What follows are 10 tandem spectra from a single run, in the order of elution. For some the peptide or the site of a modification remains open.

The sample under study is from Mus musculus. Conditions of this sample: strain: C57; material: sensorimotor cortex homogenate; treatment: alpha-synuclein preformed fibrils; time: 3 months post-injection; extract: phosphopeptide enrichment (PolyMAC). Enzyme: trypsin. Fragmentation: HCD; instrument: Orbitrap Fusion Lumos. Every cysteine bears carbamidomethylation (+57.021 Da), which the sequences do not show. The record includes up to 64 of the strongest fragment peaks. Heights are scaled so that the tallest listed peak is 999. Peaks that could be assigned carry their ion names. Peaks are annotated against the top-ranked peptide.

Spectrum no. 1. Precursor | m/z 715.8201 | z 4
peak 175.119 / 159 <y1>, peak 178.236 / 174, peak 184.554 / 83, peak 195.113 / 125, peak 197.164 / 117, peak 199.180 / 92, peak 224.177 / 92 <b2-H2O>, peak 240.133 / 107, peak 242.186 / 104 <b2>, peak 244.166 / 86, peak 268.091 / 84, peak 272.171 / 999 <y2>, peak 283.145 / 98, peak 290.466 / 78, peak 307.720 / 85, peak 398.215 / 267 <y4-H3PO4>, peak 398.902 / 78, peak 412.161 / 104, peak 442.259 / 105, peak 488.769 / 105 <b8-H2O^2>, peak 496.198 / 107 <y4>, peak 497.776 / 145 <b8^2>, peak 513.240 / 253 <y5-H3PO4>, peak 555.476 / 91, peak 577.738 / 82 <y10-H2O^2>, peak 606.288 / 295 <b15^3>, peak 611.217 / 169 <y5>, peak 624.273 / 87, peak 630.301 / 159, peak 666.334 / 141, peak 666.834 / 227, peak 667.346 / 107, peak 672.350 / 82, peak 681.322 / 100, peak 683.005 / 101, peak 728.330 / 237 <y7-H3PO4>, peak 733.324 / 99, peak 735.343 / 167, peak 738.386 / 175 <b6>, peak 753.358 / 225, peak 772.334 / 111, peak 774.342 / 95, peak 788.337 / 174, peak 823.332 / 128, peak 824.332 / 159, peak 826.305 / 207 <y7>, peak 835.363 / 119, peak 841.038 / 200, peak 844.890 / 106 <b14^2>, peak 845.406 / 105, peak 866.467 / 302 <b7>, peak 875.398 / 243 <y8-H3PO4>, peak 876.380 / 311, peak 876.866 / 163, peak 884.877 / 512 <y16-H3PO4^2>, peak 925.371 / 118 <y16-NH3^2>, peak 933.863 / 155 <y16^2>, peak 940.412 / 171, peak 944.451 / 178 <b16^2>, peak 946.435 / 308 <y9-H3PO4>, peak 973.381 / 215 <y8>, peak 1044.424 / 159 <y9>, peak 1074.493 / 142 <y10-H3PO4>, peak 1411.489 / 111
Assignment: KIFYGEKQPEDESHQAFSQN(+0.98)GS(+79.97)PR, probability 85%

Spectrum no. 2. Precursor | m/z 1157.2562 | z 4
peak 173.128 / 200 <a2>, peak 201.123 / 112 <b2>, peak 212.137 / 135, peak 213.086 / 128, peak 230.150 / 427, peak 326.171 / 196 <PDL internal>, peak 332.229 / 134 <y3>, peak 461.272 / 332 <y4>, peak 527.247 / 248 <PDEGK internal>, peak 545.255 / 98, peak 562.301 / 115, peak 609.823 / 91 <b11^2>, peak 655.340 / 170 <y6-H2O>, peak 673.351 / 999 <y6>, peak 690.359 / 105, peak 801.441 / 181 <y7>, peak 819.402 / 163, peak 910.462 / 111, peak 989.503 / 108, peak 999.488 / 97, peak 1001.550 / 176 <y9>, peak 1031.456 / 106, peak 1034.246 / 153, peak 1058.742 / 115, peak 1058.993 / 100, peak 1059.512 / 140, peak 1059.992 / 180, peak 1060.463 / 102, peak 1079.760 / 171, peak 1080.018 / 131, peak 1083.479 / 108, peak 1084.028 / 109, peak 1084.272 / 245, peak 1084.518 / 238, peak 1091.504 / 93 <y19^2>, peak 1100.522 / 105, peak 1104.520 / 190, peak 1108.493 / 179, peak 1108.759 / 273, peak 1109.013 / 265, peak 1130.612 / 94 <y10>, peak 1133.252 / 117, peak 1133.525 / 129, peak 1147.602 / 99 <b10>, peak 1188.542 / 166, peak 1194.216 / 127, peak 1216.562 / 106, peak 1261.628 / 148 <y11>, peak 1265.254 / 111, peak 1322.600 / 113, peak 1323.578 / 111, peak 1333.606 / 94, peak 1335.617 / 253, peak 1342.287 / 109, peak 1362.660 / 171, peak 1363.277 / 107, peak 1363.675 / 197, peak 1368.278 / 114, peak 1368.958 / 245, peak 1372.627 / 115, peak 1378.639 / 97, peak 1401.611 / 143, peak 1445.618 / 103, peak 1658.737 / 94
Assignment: VTKPDLVHQEAVDKEES(+79.97)YES(+79.97)SGEHES(+79.97)LTMESLKPDEGKK, probability 10% or VTKPDLVHQEAVDKEES(+79.97)YES(+79.97)S(+79.97)GEHESLTMESLKPDEGKK, probability 5% or VTKPDLVHQEAVDKEES(+79.97)Y(+79.97)ESSGEHES(+79.97)LTMESLKPDEGKK, probability 5% or VTKPDLVHQEAVDKEES(+79.97)YESS(+79.97)GEHES(+79.97)LTMESLKPDEGKK, probability 5%
Same sequence; the site is what is uncertain.

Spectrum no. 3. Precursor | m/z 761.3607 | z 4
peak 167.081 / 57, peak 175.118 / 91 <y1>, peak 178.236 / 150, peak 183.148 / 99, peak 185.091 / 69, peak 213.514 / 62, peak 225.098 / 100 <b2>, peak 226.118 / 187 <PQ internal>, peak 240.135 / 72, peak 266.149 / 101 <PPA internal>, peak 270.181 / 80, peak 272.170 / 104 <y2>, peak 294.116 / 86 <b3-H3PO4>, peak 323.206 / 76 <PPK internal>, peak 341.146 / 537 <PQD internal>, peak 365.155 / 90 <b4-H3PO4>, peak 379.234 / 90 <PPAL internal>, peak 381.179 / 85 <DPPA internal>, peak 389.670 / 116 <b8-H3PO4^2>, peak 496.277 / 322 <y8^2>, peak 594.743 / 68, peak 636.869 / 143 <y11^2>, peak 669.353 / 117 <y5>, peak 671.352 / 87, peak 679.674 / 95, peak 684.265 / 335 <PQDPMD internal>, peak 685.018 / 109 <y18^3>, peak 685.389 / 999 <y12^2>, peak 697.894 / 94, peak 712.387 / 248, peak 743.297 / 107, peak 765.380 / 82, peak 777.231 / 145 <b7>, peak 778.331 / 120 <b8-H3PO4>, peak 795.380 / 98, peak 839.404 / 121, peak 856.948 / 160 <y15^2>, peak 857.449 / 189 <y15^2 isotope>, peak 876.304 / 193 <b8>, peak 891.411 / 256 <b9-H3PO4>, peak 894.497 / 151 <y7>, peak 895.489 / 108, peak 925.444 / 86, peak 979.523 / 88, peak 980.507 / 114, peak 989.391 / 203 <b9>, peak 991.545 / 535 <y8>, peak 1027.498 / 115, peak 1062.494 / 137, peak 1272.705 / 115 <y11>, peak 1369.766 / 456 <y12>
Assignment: SHS(+79.97)APGCVLPQDPMDPPALPPKPYHPR at M+1, probability 80% or S(+79.97)HSAPGCVLPQDPMDPPALPPKPYHPR at M+1, probability 15%
Same sequence; the site is what is uncertain.

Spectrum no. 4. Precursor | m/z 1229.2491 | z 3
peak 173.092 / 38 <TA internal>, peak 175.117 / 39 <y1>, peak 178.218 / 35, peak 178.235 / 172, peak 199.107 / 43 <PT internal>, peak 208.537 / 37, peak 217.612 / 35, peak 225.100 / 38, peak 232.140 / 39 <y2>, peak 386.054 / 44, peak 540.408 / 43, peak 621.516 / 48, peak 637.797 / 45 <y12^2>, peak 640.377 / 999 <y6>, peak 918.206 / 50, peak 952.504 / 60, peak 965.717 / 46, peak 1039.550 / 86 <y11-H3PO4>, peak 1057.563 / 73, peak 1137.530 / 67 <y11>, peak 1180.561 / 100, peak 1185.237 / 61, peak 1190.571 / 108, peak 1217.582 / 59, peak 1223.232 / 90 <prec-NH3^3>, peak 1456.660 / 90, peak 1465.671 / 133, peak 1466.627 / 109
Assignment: QPTAEGSGSDTHSVESLTAQNLSLHSGTAT(+79.97)PPLTGR at M+1, probability 30% or QPTAEGSGSDTHSVESLTAQNLSLHS(+79.97)GTATPPLTGR at M+1, probability 15% or QPTAEGSGSDTHSVESLTAQNLSLHSGT(+79.97)ATPPLTGR at M+1, probability 10%
Same sequence; the site is what is uncertain.

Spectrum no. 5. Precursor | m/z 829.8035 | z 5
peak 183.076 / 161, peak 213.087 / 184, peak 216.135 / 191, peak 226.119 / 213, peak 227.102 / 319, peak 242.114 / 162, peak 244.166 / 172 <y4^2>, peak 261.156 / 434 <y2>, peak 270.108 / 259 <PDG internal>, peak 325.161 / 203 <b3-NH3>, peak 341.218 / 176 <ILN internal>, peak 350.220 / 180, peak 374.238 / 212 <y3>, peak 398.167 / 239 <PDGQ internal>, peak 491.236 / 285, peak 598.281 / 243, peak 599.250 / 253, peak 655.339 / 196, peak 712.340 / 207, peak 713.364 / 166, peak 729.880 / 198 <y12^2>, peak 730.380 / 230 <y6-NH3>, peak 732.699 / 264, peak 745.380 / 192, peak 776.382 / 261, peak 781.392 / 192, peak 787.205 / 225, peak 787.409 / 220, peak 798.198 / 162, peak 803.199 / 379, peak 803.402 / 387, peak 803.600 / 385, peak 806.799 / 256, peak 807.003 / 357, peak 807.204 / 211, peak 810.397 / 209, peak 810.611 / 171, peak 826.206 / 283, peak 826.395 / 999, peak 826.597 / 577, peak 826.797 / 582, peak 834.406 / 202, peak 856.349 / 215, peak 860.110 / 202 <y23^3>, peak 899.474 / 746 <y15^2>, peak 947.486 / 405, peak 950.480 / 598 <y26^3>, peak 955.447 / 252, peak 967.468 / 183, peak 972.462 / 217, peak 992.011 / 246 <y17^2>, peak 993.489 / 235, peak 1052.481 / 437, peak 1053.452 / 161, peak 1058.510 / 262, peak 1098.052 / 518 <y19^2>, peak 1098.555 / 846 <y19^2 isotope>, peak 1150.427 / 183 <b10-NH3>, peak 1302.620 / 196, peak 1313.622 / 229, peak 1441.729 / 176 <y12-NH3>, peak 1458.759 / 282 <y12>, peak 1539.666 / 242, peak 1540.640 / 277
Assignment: QGRPS(+79.97)PTS(+79.97)PVKPSSPASKPDGQPELPLTDREMEILNK at M+1, probability 45% or QGRPSPTS(+79.97)PVKPSS(+79.97)PASKPDGQPELPLTDREMEILNK at M+1, probability 10% or QGRPSPT(+79.97)S(+79.97)PVKPSSPASKPDGQPELPLTDREMEILNK at M+1, probability 10% or QGRPS(+79.97)PTSPVKPSS(+79.97)PASKPDGQPELPLTDREMEILNK at M+1, probability 10%
Same sequence; the site is what is uncertain.

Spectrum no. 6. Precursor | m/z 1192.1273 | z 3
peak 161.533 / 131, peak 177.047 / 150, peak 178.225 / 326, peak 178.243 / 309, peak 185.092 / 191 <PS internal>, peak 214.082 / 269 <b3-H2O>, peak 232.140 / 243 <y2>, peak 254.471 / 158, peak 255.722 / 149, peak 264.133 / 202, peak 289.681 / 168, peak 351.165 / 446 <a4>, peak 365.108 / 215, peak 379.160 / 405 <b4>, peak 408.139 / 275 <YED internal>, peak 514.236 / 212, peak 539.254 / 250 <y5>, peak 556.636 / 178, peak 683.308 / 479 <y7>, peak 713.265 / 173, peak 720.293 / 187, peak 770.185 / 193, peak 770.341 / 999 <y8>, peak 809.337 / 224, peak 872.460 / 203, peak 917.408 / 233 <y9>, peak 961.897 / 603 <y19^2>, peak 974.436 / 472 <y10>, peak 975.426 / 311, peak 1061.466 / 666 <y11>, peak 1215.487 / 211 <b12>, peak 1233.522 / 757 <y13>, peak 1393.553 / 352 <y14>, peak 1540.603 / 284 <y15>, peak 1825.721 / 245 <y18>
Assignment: SSGFYEDPSSTGGPDS(+79.97)PPSTFCGDSGFSGSGSYGR at M+1, probability 45% or SSGFYEDPS(+79.97)STGGPDSPPSTFCGDSGFSGSGSYGR at M+1, probability 20% or SSGFYEDPSS(+79.97)TGGPDSPPSTFCGDSGFSGSGSYGR at M+1, probability 10% or SSGFYEDPSST(+79.97)GGPDSPPSTFCGDSGFSGSGSYGR at M+1, probability 5%
Same sequence; the site is what is uncertain.

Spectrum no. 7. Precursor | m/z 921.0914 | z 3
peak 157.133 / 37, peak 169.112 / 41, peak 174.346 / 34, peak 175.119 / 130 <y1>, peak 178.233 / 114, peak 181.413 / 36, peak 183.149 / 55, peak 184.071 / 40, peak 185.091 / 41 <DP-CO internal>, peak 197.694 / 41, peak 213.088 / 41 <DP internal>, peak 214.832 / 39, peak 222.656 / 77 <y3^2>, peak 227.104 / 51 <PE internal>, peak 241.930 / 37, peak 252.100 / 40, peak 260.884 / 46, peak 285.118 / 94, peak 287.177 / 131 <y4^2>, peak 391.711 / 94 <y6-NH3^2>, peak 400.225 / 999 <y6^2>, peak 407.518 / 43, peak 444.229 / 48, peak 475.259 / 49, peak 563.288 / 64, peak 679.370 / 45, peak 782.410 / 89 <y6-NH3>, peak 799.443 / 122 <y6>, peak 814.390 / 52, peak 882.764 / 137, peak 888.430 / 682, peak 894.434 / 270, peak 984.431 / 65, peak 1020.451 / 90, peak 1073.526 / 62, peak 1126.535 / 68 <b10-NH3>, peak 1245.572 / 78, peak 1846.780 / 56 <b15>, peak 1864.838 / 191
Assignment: LQNLRASCEALYS(+79.97)EMDPEERLR at M+1, probability 30% or LQNLRAS(+79.97)CEALYSEMDPEERLR at M+1, probability 15% or LQNLRASCEALY(+79.97)SEMDPEERLR at M+1, probability 10%
Same sequence; the site is what is uncertain.

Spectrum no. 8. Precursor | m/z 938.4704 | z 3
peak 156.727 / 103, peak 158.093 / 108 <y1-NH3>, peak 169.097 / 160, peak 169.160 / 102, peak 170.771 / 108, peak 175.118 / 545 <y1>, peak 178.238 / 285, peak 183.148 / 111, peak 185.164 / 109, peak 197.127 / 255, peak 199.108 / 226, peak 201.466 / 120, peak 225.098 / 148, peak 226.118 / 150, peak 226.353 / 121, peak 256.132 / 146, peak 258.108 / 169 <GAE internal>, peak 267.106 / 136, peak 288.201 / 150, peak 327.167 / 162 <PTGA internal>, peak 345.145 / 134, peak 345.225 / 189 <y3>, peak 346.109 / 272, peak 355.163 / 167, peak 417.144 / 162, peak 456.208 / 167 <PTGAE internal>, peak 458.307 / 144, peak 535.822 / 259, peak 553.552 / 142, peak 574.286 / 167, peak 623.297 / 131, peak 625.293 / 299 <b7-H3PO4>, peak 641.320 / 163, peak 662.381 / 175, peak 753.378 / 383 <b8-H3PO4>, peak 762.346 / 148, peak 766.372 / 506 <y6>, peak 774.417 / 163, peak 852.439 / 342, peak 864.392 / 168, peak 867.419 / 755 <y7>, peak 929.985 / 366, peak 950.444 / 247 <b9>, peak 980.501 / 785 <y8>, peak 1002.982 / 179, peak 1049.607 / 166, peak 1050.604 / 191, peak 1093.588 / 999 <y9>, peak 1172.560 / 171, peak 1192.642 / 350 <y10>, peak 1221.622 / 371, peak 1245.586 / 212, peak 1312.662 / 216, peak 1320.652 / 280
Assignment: LGGS(+79.97)QEAKVPTGAESQVLLTYEEVAR at M+1, probability 85%

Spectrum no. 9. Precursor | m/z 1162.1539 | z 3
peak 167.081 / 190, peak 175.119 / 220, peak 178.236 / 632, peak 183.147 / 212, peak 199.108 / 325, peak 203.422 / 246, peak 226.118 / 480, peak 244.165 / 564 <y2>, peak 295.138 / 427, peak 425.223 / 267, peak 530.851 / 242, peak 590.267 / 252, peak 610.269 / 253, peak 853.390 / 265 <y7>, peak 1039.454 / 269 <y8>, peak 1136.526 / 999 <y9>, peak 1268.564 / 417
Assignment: SEGFELYNNSAQNGSPES(+79.97)PQMPWTEYSEPK at M+1, probability 20% or SEGFELYNNSAQNGS(+79.97)PESPQMPWTEYSEPK at M+1, probability 15% or SEGFELY(+79.97)NNSAQNGSPESPQMPWTEYSEPK at M+1, probability 15% or S(+79.97)EGFELYNNSAQNGSPESPQMPWTEYSEPK at M+1, probability 5%
Same sequence; the site is what is uncertain.

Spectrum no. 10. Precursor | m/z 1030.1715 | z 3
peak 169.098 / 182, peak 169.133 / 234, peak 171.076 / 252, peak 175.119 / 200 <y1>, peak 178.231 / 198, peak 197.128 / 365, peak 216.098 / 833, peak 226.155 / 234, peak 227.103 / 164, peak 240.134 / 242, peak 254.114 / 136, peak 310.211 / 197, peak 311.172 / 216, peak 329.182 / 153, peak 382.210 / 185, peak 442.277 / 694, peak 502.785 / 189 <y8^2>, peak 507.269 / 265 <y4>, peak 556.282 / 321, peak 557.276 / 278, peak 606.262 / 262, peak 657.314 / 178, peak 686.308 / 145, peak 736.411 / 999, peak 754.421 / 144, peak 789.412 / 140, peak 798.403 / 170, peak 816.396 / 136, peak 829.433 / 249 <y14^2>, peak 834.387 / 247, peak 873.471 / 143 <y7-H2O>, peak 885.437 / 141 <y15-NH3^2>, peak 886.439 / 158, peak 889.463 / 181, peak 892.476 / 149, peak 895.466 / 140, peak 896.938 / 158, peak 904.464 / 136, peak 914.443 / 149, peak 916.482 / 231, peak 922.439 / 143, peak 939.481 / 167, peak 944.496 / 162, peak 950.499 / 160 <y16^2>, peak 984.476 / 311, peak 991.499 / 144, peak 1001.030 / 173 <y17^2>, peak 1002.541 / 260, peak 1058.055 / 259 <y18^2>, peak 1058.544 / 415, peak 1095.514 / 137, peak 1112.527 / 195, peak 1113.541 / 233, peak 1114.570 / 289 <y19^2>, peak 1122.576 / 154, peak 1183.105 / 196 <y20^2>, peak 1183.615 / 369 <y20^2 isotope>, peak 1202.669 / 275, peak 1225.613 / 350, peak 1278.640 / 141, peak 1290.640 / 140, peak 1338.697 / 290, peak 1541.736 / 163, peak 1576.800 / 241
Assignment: S(+79.97)SSAPNVHINTIEPVNIDDLIRDQGFR at M+1, probability 35% or SSS(+79.97)APNVHINTIEPVNIDDLIRDQGFR at M+1, probability 20% or SS(+79.97)SAPNVHINTIEPVNIDDLIRDQGFR at M+1, probability 15% or SSS(+79.97)APNVHIN(+0.98)TIEPVNIDDLIRDQGFR, probability 10%